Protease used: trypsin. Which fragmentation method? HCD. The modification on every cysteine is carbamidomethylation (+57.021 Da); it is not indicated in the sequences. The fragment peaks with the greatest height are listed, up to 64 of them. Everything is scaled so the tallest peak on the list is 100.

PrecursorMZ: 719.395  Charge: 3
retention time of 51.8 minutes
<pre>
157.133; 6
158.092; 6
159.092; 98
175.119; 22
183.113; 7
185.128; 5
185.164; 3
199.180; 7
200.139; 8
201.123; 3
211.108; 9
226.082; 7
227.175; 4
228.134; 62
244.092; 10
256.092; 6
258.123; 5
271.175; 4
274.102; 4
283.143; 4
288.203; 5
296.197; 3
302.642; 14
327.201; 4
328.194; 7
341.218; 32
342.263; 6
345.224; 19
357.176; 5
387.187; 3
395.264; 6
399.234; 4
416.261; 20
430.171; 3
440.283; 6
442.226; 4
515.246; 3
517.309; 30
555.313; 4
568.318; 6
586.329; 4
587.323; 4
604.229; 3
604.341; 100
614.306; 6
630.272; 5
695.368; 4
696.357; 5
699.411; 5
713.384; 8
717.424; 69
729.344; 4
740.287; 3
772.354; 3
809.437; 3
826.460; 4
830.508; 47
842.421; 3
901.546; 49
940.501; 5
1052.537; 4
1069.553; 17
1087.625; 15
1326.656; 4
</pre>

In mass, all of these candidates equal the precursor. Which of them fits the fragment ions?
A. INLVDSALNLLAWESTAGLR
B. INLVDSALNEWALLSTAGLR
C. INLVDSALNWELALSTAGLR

Choice B (INLVDSALNEWALLSTAGLR).

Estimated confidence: almost certain, 99%
Matched peaks:
157.133: int(AL-CO)
158.092: y1-NH3
159.092: immonium W
175.119: y1
183.113: int(LS-H2O)
185.128: int(AL)
199.180: int(LL-CO)
200.139: a2
201.123: int(LS)
211.108: b2-NH3
226.082: int(NE-H2O)
227.175: int(LL)
228.134: b2
244.092: int(NE)
256.092: int(DSA-H2O)
258.123: int(WA)
271.175: y2-NH3
274.102: int(DSA)
288.203: y2
327.201: int(NLV)
328.194: y3-NH3
341.218: b3
345.224: y3
357.176: int(LNE)
387.187: int(DSAL)
399.234: y4-NH3
416.261: y4
430.171: int(NEW)
440.283: b4
442.226: int(NLVD)
517.309: y5
555.313: b5
586.329: y6-H2O
604.341: y6
695.368: b7-H2O
696.357: b7-NH3
699.411: y7-H2O
713.384: b7
717.424: y7
809.437: b8-NH3
826.460: b8
830.508: y8
901.546: y9
940.501: b9
1069.553: b10
1087.625: y10
1326.656: b12